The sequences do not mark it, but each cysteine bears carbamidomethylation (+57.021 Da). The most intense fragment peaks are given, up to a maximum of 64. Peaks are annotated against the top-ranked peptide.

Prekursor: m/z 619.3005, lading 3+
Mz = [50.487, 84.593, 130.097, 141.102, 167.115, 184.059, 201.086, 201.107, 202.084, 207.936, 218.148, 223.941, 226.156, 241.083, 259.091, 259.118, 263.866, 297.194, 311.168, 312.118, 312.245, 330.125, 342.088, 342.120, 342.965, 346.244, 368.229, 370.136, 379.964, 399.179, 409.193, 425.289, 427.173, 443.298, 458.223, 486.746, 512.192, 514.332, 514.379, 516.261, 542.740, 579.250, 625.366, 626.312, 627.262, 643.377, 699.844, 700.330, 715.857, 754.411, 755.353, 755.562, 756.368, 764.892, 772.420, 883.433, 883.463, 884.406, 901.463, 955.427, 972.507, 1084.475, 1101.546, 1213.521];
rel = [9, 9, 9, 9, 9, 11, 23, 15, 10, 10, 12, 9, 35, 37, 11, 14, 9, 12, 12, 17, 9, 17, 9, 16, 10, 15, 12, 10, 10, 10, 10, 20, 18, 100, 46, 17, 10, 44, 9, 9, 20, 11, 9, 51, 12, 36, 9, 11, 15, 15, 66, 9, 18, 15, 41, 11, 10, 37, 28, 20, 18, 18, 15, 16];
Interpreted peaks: {"218.15": "y_2", "346.24": "y_3", "443.30": "y_4", "514.33": "y_5", "643.38": "y_6", "772.42": "y_7", "901.46": "y_8", "972.51": "y_9", "486.75": "y_9²⁺", "1101.55": "y_10", "699.84": "y_13²⁺", "458.22": "b_4", "626.31": "b_6", "755.35": "b_7", "884.41": "b_8", "955.43": "b_9", "1084.48": "b_10", "542.74": "b_10²⁺", "1213.52": "b_11", "425.29": "y_4-H2O", "625.37": "y_6-H2O", "754.41": "y_7-H2O", "883.46": "y_8-H2O", "311.17": "b_3-H2O", "201.09": "internal AE", "226.16": "internal PK", "241.08": "internal EE-H2O", "259.09": "internal EE", "368.23": "internal APKA", "627.26": "internal PAEEAE"}
Proposed peptide: KAEEPAEEAEEEAPKAK (99%)
Precursor mass error: -2.7 ppm
Backbone bonds with an ion: 11 of 16
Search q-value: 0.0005
Protein: Nop domain-containing protein (CHLRE_10g441400v5, A0A2K3DAI9)
Protein positions: 455-471

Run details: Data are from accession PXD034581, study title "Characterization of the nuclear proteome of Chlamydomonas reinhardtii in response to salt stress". Biological source: Chlamydomonas reinhardtii. Experimental condition: strain: CC-503 cw92 mt+; material: cells; extract: nuclear proteins; medium: TAP medium; time: 24 h. Digestion was done with trypsin. Mass spectrometer used: maXis.